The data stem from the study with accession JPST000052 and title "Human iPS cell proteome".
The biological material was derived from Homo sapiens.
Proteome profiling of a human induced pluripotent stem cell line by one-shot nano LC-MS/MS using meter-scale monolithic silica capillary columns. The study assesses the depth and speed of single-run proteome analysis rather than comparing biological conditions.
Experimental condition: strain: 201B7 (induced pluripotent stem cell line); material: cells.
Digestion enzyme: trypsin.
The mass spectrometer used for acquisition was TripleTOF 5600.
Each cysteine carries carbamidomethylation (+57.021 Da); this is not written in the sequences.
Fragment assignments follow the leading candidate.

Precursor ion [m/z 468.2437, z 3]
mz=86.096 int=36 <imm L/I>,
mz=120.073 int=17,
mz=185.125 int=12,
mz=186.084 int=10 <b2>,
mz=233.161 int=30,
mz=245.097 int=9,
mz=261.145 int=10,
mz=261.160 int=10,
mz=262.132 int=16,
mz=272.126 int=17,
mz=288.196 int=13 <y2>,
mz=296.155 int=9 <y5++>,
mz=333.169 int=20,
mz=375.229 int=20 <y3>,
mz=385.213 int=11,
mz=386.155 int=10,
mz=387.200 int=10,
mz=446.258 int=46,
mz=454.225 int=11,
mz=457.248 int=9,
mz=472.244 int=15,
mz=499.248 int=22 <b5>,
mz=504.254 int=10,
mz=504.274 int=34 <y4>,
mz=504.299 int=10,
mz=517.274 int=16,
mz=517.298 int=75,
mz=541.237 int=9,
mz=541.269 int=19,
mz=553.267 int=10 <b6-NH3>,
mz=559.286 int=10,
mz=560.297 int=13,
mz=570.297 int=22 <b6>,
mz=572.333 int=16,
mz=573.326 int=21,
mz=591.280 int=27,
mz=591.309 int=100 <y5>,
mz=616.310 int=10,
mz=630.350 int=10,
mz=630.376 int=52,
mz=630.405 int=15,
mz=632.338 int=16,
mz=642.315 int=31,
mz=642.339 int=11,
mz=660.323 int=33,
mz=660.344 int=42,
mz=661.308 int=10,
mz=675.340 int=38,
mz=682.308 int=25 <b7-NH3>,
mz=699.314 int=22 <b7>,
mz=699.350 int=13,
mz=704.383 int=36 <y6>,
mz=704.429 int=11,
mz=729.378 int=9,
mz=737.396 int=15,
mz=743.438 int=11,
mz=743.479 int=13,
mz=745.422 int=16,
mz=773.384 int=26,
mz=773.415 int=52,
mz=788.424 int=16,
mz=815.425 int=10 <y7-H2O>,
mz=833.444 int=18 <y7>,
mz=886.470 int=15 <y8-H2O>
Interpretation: NAEALAELSESLR
ID confidence: secure
Alternative assignments: none found
Modifications: none; Molecular formula: C58H99N17O23; Share of listed intensity explained: 30%; Bond coverage: 8 of 12; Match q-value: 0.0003; From protein: Probable E3 ubiquitin-protein ligase IRF2BPL (IRF2BPL, Q9H1B7); Residues: 350-362; Residues whose order the peaks leave open: N1-A2, E3-L5, L12-R13